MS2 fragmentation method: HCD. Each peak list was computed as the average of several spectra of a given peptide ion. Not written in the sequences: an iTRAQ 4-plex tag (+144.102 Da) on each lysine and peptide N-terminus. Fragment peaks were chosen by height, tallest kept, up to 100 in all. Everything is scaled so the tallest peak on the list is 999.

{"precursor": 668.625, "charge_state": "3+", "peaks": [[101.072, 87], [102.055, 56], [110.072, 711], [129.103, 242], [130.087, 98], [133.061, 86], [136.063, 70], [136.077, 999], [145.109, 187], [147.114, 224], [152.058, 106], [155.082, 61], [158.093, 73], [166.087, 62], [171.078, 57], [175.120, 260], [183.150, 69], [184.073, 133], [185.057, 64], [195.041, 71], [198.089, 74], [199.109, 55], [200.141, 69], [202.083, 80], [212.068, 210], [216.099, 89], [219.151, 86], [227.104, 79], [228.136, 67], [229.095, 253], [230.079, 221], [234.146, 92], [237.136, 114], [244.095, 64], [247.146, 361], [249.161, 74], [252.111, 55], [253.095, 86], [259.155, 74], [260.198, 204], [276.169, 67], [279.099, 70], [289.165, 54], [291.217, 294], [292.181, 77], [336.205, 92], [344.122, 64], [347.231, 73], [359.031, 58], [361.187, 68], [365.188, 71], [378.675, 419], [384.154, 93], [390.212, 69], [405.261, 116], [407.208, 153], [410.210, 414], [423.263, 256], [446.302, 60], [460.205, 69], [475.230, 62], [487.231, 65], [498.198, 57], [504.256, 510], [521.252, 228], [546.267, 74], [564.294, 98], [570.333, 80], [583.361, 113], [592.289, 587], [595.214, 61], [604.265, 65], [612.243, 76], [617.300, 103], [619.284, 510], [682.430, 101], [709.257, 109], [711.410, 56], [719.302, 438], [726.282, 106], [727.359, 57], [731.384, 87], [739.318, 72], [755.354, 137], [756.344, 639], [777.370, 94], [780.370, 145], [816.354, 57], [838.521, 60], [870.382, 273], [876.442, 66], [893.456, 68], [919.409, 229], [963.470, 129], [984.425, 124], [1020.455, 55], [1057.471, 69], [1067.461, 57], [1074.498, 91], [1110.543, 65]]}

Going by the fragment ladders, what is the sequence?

For precursor m/z 668.625 and charge 3+: neutral mass 2002.853 Da.

Series: y; read from: C-terminus; start: water plus a proton (19.018):
y1 175.120: +156.102 = R
y2 276.169: +101.049 = T
y3 390.212: +114.043 = N
y4 504.256: +114.044 = N
y5 619.284: +115.028 = D
y6 756.344: +137.060 = H
y7 919.409: +163.065 = Y
y8 1020.455: +101.046 = T
Step from the final y ion to the whole peptide (MH+): 983.41 = an unresolved gap

b ions, from the N-terminus, starting at a proton (1.007):
b1 292.181: +291.174 = F with the terminal +144.10
b2 407.208: +115.027 = D
b3 521.252: +114.044 = N
b4 592.289: +71.037 = A
b5 755.354: +163.065 = Y
b6 870.382: +115.028 = D
b7 984.425: +114.043 = N

The sequence assigned to this spectrum is FDNAYDNTYHDNNTR, and its computed mass is 2002.853 Da.

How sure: 99%
Assignments: {"110.072": "H immonium", "136.077": "Y immonium", "145.109": "whole tag", "158.093": "y1-NH3", "175.120": "y1", "198.089": "NT-H2O internal", "202.083": "DN-CO internal", "216.099": "NT internal", "229.095": "NN internal", "230.079": "DN internal", "253.095": "HD internal", "276.169": "y2", "279.099": "YD internal", "292.181": "b1", "344.122": "DNN internal", "378.675": "y6++", "390.212": "y3", "407.208": "b2", "460.205": "y7++", "487.231": "y4-NH3", "504.256": "y4", "521.252": "b3", "564.294": "a4", "592.289": "b4", "619.284": "y5", "727.359": "a5", "739.318": "y6-NH3", "755.354": "b5", "756.344": "y6", "870.382": "b6", "919.409": "y7", "984.425": "b7", "1020.455": "y8", "1067.461": "b8-H2O"}